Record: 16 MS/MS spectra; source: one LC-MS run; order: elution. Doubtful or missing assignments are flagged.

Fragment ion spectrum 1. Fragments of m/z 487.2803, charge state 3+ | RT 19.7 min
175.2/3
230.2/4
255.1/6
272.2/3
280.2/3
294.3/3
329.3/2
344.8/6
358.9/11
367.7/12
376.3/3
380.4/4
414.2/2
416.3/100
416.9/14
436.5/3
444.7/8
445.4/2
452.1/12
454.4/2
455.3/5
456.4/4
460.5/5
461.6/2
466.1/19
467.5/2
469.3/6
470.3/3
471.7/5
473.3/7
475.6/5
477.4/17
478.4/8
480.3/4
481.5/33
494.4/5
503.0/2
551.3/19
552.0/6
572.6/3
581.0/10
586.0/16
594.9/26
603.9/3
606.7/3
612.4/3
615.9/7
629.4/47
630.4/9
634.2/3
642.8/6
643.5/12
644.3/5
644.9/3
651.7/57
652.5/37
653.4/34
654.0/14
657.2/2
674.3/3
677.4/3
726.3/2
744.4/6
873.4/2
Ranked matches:
* (tmt)-K(tmt)EN(deam)GVNSPR 0.99
Mods: a TMT 6/10/11-plex tag on the N-terminus, a TMT 6/10/11-plex tag on K1 and deamidation on N3
Interpreted peaks: y1 (175.2) | y2 (272.2) | b2²⁺ (358.9) | b3²⁺ (416.3) | b4²⁺ (444.7) | y4 (473.3) | prec-H2O³⁺ (481.5) | b5²⁺ (494.4) | b6²⁺ (551.3) | b7-H2O²⁺ (586.0) | b7²⁺ (594.9) | y6 (629.4) | y6 M+1 (630.4) | b8²⁺ (643.5) | y7 (744.4) | y8 (873.4)

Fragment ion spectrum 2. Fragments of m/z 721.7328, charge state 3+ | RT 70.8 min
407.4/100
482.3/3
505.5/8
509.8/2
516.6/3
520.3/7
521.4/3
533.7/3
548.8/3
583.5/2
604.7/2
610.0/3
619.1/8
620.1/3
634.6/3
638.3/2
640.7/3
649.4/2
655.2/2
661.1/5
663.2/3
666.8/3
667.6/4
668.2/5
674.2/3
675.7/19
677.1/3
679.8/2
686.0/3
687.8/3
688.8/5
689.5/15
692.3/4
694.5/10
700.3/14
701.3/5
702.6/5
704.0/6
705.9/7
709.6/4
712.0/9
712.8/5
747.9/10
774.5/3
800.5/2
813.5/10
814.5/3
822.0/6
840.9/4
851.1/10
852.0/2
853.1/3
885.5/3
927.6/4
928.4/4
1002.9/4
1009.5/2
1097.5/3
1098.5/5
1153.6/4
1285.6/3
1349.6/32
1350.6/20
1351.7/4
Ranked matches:
* (tmt)-PPPLPPVMAGRSGGSTRTR 0.35
* (tmt)-SGAAQGLAEVM(ox)AGLGVEK(tmt) picked at isotope +1 0.10
More than one peptide fits the precursor and some of the fragments.
Interpreted peaks (first sequence): y12²⁺ (619.1) | b4 (634.6) | y16²⁺ (822.0) | b7 (927.6)

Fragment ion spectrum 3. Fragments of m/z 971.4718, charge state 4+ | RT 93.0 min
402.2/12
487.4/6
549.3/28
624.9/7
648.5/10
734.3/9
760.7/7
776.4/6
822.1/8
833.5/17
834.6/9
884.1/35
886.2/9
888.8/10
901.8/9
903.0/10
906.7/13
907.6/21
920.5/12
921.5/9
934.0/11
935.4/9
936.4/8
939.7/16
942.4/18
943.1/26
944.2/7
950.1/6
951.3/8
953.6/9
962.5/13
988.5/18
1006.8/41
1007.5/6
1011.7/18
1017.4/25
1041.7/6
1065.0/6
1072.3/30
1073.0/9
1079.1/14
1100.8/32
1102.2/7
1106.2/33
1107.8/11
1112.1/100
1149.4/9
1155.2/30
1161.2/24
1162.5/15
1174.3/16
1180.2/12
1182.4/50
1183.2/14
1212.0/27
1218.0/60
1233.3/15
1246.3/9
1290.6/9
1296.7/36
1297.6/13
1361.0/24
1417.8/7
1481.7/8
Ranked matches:
* (tmt)-LGTDK(tmt)C(cam)DNSSM(ox)SLQMGYTQGANQSGQVFGLGR picked at isotope +1 0.85
* (tmt)-LGTDK(tmt)C(cam)DNSSMSLQM(ox)GYTQGANQSGQVFGLGR picked at isotope +1 0.10
The peaks do not settle the modification site.
Mods: a TMT 6/10/11-plex tag on the N-terminus, a TMT 6/10/11-plex tag on K5, carbamidomethylation on C6 and oxidation on M11
Interpreted peaks (first sequence): y4 (402.2) | b5²⁺ (487.4) | y5 (549.3) | b7²⁺ (624.9) | y6 (648.5) | y15²⁺ (760.7) | y7 (776.4) | y8 (833.5) | y8 M+1 (834.6) | b12²⁺ (886.2) | y9 (920.5) | y9 M+1 (921.5) | b13²⁺ (942.4) | b14²⁺ (1006.8) | b15²⁺ (1072.3) | b16²⁺ (1100.8) | y11 (1162.5) | b17²⁺ (1182.4) | y13 (1290.6) | b19²⁺ (1296.7) | b21²⁺ (1361.0) | b22²⁺ (1417.8) | b23²⁺ (1481.7)

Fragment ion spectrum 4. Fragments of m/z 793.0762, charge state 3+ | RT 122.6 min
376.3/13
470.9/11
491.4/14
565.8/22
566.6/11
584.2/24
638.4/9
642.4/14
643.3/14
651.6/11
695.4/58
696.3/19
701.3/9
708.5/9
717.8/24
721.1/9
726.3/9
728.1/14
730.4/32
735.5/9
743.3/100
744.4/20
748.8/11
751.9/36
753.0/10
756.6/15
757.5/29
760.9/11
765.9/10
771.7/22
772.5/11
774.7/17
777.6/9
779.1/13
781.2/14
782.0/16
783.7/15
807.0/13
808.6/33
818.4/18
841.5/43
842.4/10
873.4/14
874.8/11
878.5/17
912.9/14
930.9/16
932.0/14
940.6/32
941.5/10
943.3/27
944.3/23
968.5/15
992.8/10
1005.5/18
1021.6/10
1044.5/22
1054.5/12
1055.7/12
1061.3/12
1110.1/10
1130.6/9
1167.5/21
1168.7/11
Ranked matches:
* (tmt)-DYADFVNLSTNLVGM(ox)DK(tmt) picked at isotope +1 0.90
Mods: a TMT 6/10/11-plex tag on the N-terminus, oxidation on M15 and a TMT 6/10/11-plex tag on K17
Interpreted peaks: y1 (376.3) | y2 (491.4) | y3 (638.4) | y4 (695.4) | y4 M+1 (696.3) | b11²⁺ (735.5) | b5 or b13²⁺ (841.5) | b6 (940.6) | b6 M+1 (941.5) | y7 (1021.6) | b7 (1054.5) | b8 (1167.5) | b8 M+1 (1168.7)

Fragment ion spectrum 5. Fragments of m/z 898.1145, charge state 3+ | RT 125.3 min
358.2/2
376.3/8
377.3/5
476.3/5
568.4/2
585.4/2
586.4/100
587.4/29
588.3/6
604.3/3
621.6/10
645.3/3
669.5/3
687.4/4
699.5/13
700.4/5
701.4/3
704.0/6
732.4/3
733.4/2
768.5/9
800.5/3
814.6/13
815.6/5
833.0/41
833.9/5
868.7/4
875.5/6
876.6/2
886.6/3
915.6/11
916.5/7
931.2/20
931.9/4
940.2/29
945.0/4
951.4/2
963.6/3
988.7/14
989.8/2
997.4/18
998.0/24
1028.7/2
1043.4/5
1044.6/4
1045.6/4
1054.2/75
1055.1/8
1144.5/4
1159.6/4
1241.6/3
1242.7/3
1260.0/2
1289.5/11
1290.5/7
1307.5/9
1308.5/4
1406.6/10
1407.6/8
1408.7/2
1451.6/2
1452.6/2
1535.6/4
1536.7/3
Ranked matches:
* (tmt)-M(ox)VQQC(triox)C(cam)TYVEEITDLPIK(tmt) 0.90
Mods: a TMT 6/10/11-plex tag on the N-terminus, oxidation on M1, trioxidation on C5, carbamidomethylation on C6 and a TMT 6/10/11-plex tag on K18
Interpreted peaks: y1 (376.3) | b2 (476.3) | y3-H2O (568.4) | y3 (586.4) | y3 M+1 (587.4) | b3 (604.3) | y4 (699.5) | y4 M+1 (700.4) | b9²⁺ (704.0) | b4 (732.4) | b10²⁺ (768.5) | y5 (814.6) | y5 M+1 (815.6) | b11²⁺ (833.0) | y6 (915.6) | y6 M+1 (916.5) | b13²⁺ (940.2) | b14-H2O²⁺ (988.7) | b14²⁺ (997.4) | y7 (1028.7) | b6 (1043.4) | b15²⁺ (1054.2) | b7 (1144.5) | b8-H2O (1289.5) | b8 (1307.5) | b8 M+1 (1308.5) | b9 (1406.6) | b9 M+1 (1407.6) | b10 (1535.6) | b10 M+1 (1536.7)

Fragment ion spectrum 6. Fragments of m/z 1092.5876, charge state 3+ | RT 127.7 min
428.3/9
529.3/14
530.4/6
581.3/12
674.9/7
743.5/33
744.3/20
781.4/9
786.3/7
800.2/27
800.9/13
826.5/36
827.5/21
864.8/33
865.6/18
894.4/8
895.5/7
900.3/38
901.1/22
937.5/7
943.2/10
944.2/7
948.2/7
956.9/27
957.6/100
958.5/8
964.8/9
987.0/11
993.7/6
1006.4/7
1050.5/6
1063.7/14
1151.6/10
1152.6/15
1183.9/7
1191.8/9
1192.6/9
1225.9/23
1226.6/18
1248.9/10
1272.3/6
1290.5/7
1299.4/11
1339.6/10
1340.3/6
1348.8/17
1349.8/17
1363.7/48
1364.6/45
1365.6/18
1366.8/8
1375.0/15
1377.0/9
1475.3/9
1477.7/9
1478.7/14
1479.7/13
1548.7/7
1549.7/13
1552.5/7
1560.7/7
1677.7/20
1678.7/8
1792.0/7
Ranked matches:
* (tmt)-VVTPLSPPTNLHLEANPDTGVLTVSW(kyn)ER 0.85
Mods: a TMT 6/10/11-plex tag on the N-terminus and oxidation to kynurenine on W26
Interpreted peaks: b2 (428.3) | b3 (529.3) | b3 M+1 (530.4) | y4 (581.3) | b12²⁺ (743.5) | y6 (781.4) | b13²⁺ (800.2) | b6 (826.5) | b6 M+1 (827.5) | b14²⁺ (864.8) | y7 (894.4) | b15²⁺ (900.3) | b16-H2O²⁺ (948.2) | b16²⁺ (956.9) | y17²⁺ (964.8) | y9 (1050.5) | y10 (1151.6) | b21²⁺ (1191.8) | y22²⁺ (1225.9) | b11 (1348.8) | b11 M+1 (1349.8) | y12 (1363.7) | y12 M+1 (1364.6) | y13 (1477.7) | y14 (1548.7) | y15 (1677.7) | y15 M+1 (1678.7)

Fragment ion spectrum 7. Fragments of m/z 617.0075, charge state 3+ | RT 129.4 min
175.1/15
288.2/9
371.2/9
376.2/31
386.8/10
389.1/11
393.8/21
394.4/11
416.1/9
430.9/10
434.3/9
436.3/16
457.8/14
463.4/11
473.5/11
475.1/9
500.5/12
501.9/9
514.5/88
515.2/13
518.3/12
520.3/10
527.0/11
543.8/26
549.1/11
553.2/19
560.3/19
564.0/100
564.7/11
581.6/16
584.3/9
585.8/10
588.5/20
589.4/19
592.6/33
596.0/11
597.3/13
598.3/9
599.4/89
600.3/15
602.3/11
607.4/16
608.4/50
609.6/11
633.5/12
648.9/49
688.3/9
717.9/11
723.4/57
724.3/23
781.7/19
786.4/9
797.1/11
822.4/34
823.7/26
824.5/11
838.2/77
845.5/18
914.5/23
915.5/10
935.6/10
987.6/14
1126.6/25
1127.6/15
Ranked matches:
* (tmt)-SVLDAAQIVGLNC(triox)LR 0.40
Interpreted peaks: y1 (175.1) | y2 (288.2) | b7²⁺ (457.8) | b8²⁺ (514.5) | y4 (553.2) | b9²⁺ (564.0) | b10²⁺ (592.6) | b11²⁺ (648.9) | y6 (723.4) | y6 M+1 (724.3) | b13²⁺ (781.7) | b6 (786.4) | y7 (822.4) | b14²⁺ (838.2) | b7 (914.5) | b7 M+1 (915.5) | b9 (1126.6) | b9 M+1 (1127.6)

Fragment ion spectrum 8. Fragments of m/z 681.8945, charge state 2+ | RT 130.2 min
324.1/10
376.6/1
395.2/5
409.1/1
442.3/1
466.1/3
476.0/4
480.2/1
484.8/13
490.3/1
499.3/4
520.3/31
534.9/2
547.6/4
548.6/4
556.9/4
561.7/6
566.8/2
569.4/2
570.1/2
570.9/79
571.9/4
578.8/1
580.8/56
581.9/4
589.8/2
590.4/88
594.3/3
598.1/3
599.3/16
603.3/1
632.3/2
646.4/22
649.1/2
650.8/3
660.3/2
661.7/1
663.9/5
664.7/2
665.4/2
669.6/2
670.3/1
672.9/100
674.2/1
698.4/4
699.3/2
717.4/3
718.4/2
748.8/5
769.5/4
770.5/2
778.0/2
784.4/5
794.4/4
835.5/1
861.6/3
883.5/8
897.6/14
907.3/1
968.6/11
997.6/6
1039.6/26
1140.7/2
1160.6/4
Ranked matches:
* (tmt)-LLLEAQAATGF 0.98
Mods: a TMT 6/10/11-plex tag on the N-terminus
Interpreted peaks: y3 (324.1) | y4 (395.2) | y5 (466.1) | y6 (594.3) | y7 (665.4) | prec-H2O²⁺ (672.9) | b4 (698.4) | b4 M+1 (699.3) | b5 (769.5) | b5 M+1 (770.5) | y8 (794.4) | b6 (897.6) | b7 (968.6) | b8 (1039.6)

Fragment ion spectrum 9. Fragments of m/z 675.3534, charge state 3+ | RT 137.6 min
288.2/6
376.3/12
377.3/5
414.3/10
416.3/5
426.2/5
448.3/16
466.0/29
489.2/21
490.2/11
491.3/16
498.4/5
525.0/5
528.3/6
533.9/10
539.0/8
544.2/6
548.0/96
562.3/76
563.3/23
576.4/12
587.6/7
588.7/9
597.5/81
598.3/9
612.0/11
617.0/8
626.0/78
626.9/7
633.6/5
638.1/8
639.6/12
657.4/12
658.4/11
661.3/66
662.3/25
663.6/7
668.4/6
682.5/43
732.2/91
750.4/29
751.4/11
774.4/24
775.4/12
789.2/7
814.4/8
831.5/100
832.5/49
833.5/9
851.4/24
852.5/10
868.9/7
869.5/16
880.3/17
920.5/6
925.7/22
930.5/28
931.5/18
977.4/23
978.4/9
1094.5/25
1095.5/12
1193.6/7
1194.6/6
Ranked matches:
* (tmt)-AINC(triox)ATSGVVGLVNC(cam)LR 0.85
Mods: a TMT 6/10/11-plex tag on the N-terminus, trioxidation on C4 and carbamidomethylation on C15
Interpreted peaks: y2 (288.2) | b2 (414.3) | y7²⁺ (416.3) | b6²⁺ (426.2) | y3 (448.3) | y8²⁺ (466.0) | b8-H2O²⁺ (489.2) | b8²⁺ (498.4) | b3 (528.3) | b9-H2O²⁺ (539.0) | b9²⁺ (548.0) | y4 (562.3) | y4 M+1 (563.3) | y11²⁺ (587.6) | b10²⁺ (597.5) | b11-H2O²⁺ (617.0) | b11²⁺ (626.0) | y12²⁺ (638.1) | y5 (661.3) | b12²⁺ (682.5) | b13²⁺ (732.2) | b5 (750.4) | b5 M+1 (751.4) | y6 (774.4) | y6 M+1 (775.4) | b14²⁺ (789.2) | y7-NH3 (814.4) | y7 (831.5) | y7 M+1 (832.5) | b6 (851.4) | b6 M+1 (852.5) | b15²⁺ (868.9) | b7-H2O (920.5) | b16²⁺ (925.7) | y8 (930.5) | y8 M+1 (931.5) | b8-H2O (977.4) | b8-H2O M+1 (978.4) | b9 (1094.5) | b9 M+1 (1095.5) | b10 (1193.6) | b10 M+1 (1194.6)

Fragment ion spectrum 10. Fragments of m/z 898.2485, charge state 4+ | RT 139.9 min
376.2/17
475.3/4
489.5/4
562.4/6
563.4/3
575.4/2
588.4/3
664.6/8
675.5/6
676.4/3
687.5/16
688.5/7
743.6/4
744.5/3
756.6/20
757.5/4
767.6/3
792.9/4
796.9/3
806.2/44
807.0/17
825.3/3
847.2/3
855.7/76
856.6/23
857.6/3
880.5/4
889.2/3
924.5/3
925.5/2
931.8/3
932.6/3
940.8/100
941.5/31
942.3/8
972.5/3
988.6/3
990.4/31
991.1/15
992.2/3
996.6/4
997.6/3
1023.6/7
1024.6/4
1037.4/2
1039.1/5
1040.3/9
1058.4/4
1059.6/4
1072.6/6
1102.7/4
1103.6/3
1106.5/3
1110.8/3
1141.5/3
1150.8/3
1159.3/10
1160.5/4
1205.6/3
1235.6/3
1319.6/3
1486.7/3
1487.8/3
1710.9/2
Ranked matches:
* (tmt)-MNIVPIVNTNDAVVPPAEPNSDLQGVISVK(tmt) picked at isotope +1 0.80
Interpreted peaks: y1 (376.2) | y3 (562.4) | y3 M+1 (563.4) | b3 (588.4) | y4 (675.5) | y4 M+1 (676.4) | b4 (687.5) | b4 M+1 (688.5) | y12²⁺ (743.6) | y5-H2O or b12²⁺ (756.6) | b13²⁺ (806.2) | b14²⁺ (855.7) | b6-NH3 (880.5) | y16²⁺ (940.8) | y7-H2O (941.5) | y17²⁺ (990.4) | b7 (996.6) | b7 M+1 (997.6) | y8 (1072.6) | b8 (1110.8)

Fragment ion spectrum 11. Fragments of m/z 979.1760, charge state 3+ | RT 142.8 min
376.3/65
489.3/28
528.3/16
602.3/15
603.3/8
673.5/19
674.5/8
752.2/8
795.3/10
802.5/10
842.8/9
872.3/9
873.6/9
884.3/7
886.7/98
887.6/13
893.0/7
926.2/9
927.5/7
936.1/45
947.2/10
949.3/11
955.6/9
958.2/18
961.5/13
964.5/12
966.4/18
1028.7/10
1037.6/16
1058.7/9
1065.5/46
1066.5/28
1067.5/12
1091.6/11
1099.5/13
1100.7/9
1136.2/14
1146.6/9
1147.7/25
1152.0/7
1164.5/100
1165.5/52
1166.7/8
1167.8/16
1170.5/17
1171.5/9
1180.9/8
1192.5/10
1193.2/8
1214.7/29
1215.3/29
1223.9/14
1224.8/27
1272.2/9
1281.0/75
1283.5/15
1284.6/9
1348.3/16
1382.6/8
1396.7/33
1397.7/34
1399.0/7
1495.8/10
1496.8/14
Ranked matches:
* (tmt)-NAIDDGC(triox)VVPGAGAVEVAM(ox)AEALIK(tmt) 0.80
Interpreted peaks: y1 (376.3) | y2 (489.3) | b3 (528.3) | y3 (602.3) | y4 (673.5) | y4 M+1 (674.5) | y5 (802.5) | y6 or b16²⁺ (873.6) | y16²⁺ (886.7) | y17²⁺ (936.1) | b7-NH3 or b18-H2O²⁺ (949.3) | b7 (966.4) | b20-H2O²⁺ (1058.7) | b8 (1065.5) | b8 M+1 (1066.5) | y8 (1091.6) | b9 (1164.5) | b9 M+1 (1165.5) | b22²⁺ (1167.8) | b24²⁺ (1281.0)

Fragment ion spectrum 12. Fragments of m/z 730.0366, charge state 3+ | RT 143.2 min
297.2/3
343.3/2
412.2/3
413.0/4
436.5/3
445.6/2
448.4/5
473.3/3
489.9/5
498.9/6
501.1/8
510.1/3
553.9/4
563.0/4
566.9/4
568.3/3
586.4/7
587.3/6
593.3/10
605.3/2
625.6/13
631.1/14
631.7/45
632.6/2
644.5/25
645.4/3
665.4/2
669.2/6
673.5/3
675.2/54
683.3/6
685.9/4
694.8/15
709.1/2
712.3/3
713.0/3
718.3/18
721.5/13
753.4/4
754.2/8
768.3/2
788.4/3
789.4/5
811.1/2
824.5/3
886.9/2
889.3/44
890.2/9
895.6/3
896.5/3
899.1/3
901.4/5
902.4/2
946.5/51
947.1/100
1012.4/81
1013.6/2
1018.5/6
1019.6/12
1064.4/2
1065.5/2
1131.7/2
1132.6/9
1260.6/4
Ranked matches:
* (tmt)-LPIGDVATQYFADRDMF 0.99
Mods: a TMT 6/10/11-plex tag on the N-terminus
Interpreted peaks: y2 (297.2) | b1 (343.3) | y3 (412.2) | b8²⁺ (498.9) | b9²⁺ (563.0) | y4 (568.3) | b10²⁺ (644.5) | y5-H2O (665.4) | y5 (683.3) | b11²⁺ (718.3) | b12²⁺ (753.4) | y6 (754.2) | b6 (824.5) | b14²⁺ (889.3) | b7 (895.6) | y7 (901.4) | y7 M+1 (902.4) | b15²⁺ (946.5) | b16²⁺ (1012.4) | y8 (1064.4) | y8 M+1 (1065.5)

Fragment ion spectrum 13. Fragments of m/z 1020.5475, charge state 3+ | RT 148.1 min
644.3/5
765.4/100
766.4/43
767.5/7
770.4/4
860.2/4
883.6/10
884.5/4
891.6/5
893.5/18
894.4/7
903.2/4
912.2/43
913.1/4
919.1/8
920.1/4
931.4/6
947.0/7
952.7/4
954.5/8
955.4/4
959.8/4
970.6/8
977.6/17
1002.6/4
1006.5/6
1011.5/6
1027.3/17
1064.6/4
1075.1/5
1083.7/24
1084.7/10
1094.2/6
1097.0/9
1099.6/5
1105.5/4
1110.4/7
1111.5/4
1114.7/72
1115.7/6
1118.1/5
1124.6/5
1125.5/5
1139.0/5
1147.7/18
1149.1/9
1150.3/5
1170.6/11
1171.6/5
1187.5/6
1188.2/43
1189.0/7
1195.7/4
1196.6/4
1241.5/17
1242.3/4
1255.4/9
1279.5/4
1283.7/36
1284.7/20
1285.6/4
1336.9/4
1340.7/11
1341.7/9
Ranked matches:
* (tmt)-GPVDLSATEALGPLSNAMVLQPPAPMPR picked at isotope +1 0.90
Mods: a TMT 6/10/11-plex tag on the N-terminus
Interpreted peaks: y7 (765.4) | y7 M+1 (766.4) | y8 (893.5) | y8 M+1 (894.4) | b17²⁺ (912.2) | b8 (970.6) | b18²⁺ (977.6) | y9 (1006.5) | b19²⁺ (1027.3) | b20²⁺ (1083.7) | b9 (1099.6) | y10 (1105.5) | b21²⁺ (1147.7) | b10 (1170.6) | b10 M+1 (1171.6) | b11 (1283.7) | b11 M+1 (1284.7) | b12 (1340.7) | b12 M+1 (1341.7)

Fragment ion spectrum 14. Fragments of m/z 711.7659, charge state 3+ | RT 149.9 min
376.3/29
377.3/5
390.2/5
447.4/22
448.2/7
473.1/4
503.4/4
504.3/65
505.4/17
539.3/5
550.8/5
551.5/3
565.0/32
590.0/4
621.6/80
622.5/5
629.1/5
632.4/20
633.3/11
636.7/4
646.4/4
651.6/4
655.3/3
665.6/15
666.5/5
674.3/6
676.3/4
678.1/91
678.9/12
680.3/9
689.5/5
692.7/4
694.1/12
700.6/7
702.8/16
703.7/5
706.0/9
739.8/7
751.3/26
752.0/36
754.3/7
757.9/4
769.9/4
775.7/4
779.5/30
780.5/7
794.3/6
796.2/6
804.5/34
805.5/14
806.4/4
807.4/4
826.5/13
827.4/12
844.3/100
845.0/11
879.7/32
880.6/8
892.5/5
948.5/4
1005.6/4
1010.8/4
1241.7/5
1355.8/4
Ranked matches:
* (tmt)-FGTVAVPNILLFQGAK(tmt) 0.99
Mods: a TMT 6/10/11-plex tag on the N-terminus and a TMT 6/10/11-plex tag on K16
Interpreted peaks: y1 (376.3) | y2 (447.4) | y7²⁺ (503.4) | y3 (504.3) | y3 M+1 (505.4) | b9²⁺ (565.0) | b10²⁺ (621.6) | y4 (632.4) | y4 M+1 (633.3) | y10²⁺ (665.6) | b11²⁺ (678.1) | b12²⁺ (751.3) | y5 (779.5) | y5 M+1 (780.5) | b6 (804.5) | b6 M+1 (805.5) | b14²⁺ (844.3) | b15²⁺ (879.7) | y6 (892.5) | y7 (1005.6) | b10 (1241.7)

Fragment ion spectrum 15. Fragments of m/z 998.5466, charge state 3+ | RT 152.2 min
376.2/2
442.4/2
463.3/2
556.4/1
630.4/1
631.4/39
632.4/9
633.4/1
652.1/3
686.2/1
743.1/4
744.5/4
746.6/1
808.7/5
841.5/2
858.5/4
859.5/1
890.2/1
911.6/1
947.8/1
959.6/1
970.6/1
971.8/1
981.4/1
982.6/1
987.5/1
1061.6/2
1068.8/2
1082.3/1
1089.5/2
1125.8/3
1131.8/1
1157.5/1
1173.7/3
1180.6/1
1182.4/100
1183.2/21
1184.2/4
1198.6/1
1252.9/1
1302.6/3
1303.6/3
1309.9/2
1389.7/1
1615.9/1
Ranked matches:
* (tmt)-LVNPESGYNVSLLYDLENLPASK(tmt) 0.99
Mods: a TMT 6/10/11-plex tag on the N-terminus and a TMT 6/10/11-plex tag on K23
Interpreted peaks: y1 (376.2) | y4 (631.4) | y4 M+1 (632.4) | b12-H2O²⁺ (743.1) | y5 (744.5) | b13²⁺ (808.7) | y6 (858.5) | y6 M+1 (859.5) | b18²⁺ (1125.8) | b19²⁺ (1182.4) | b10 (1302.6) | b10 M+1 (1303.6) | b11 (1389.7) | b13 (1615.9)

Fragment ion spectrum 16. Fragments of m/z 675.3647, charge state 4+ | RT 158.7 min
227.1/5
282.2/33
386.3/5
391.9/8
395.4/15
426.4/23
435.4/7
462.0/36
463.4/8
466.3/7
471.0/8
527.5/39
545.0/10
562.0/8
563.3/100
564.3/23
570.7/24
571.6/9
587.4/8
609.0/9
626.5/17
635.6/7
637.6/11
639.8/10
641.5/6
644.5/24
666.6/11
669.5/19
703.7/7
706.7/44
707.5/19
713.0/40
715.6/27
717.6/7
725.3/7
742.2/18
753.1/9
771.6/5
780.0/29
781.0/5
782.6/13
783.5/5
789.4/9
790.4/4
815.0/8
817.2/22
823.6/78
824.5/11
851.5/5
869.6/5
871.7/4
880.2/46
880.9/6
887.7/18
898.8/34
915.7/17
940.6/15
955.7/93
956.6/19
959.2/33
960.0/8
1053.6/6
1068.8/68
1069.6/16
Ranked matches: unidentified

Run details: Source species: Homo sapiens. The sample: fraction: 17. Protein cleavage by trypsin. Recorded with CID fragmentation (instrument: Orbitrap Fusion Lumos). Fragments were measured at unit resolution, so match them within 0.5 m/z.